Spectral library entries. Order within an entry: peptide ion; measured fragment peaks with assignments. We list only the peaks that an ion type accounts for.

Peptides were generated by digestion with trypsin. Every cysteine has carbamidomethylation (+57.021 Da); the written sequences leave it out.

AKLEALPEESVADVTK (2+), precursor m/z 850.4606
<pre>
129.10  412 [y1-H2O]
147.11  86 [y1]
200.14  135 [b2]
201.12  49 [int VT]
243.13  54 [int LE]
248.16  68 [y2]
295.21  66 [b3-H2O]
313.22  76 [b3]
314.17  135 [int LEA]
442.27  152 [b4]
513.30  76 [b5]
626.39  247 [b6]
977.48  83 [y9]
1074.53  999 [y10]
1187.61  177 [y11]
1258.65  161 [y12]
1387.69  169 [y13]
</pre>
Reliability: 99%